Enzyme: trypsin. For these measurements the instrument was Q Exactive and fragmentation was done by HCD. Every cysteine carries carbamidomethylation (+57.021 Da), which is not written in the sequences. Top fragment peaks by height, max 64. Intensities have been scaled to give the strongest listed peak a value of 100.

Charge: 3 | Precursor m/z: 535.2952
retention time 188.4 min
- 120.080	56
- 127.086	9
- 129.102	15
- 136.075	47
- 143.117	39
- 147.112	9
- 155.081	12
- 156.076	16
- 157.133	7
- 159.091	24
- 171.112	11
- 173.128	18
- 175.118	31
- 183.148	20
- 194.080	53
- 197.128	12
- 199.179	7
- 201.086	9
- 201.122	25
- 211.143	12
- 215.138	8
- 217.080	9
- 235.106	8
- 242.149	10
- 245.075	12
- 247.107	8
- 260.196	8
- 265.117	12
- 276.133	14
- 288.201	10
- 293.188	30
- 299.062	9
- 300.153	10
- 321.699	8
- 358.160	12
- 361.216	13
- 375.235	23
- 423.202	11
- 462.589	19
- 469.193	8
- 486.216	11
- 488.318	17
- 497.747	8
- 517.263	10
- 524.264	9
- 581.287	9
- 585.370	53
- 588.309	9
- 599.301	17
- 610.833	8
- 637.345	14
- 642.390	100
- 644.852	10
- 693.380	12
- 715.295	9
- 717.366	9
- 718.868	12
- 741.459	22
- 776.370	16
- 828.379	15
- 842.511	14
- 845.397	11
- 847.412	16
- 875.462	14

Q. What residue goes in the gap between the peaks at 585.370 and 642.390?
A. Measured gap 57.020 versus residue mass 57.021: a match to glycine (G).

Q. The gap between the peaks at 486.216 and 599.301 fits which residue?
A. The difference is 113.085, which corresponds to leucine or isoleucine (L/I), residue mass 113.084.

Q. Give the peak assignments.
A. [(642.39, "y6"), (585.37, "y5"), (136.08, "immonium Y"), (175.12, "y1"), (293.19, "y5(2+)"), (375.24, "y3"), (741.46, "y7"), (488.32, "y4"), (599.30, "b5"), (842.51, "y8"), (358.16, "int LDE"), (845.40, "b7-H2O"), (486.22, "b4"), (242.15, "b2"), (288.20, "y2"), (581.29, "b5-H2O"), (469.19, "b4-NH3"), (321.70, "y6(2+)")]

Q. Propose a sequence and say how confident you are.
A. QLDEIYTVGPISIR
How sure: 99%